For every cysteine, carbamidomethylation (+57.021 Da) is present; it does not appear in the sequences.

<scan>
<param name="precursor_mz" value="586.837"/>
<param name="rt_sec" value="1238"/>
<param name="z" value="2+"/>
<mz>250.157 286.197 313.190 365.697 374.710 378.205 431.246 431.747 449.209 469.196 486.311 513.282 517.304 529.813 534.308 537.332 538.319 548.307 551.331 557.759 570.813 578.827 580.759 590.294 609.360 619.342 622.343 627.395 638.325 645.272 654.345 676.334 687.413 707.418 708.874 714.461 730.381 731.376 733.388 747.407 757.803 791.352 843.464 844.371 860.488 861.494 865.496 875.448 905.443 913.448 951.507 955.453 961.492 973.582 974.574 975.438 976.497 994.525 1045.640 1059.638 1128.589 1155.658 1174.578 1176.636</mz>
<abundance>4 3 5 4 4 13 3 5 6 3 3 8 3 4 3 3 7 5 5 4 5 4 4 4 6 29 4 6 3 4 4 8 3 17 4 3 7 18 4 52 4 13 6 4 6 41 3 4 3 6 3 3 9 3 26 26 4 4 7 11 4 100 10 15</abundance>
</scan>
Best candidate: QALLQAVASGSK
Assignment confidence: confident
Lower-ranked matches: -
Formula: C50H89N15O17 | Calculated mass: 1171.6561 Da | Explained intensity: 25% | Bond coverage: 6 of 11 | Residues the ladder does not order: Q1-A2, V7-A8, S9-K12
Peak labels:
m/z 313.190: b(3)
m/z 365.697: y(8)-NH3++
m/z 378.205: y(4)
m/z 548.307: y(6)
m/z 619.342: y(7)
m/z 707.418: b(7)-NH3
m/z 730.381: y(8)-NH3
m/z 747.407: y(8)
m/z 843.464: y(9)-NH3
m/z 860.488: y(9)
m/z 865.496: b(9)-NH3
m/z 973.582: y(10)

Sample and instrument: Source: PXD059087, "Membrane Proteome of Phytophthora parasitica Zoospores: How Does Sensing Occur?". Sample organism: Phytophthora nicotianae. Sample conditions: material: zoospore flagella membrane fraction; time: zoospore stage; medium: V8 liquid medium, then 2% water agar for 7 days, zoospores released in water; extract: membrane-enriched (Mem-PER), SDS-PAGE gel band in-gel tryptic digest. The peptides result from digestion with trypsin. Instrument of acquisition: timsTOF Pro.